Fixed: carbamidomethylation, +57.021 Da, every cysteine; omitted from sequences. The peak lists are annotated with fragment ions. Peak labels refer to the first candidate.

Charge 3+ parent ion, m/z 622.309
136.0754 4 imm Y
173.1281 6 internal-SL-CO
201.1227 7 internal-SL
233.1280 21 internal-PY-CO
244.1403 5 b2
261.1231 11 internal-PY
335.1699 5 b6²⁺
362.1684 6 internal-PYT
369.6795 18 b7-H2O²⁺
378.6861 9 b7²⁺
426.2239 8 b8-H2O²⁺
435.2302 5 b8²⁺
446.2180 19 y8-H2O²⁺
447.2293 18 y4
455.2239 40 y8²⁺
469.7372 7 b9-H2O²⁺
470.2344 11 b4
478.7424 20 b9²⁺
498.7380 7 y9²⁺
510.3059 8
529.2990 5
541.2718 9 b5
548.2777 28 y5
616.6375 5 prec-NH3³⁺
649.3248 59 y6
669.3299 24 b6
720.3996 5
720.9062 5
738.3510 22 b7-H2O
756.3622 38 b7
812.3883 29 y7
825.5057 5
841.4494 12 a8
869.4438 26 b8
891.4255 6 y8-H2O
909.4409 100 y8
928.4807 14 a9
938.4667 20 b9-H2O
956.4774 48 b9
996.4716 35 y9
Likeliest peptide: SRPEAQSLSPYTTSANR
Chance of being right: 99%
Other possibilities: none found
PTMs: none; Monoisotopic mass: 1863.9075 Da; Share of listed intensity explained: 96%; Bonds covered: 11 of 16; Protein: Metastasis-associated protein MTA2 (MTA2, O94776); Precursor neutral mass: 1863.905 Da

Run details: organism=Homo sapiens. Fragmentation: HCD.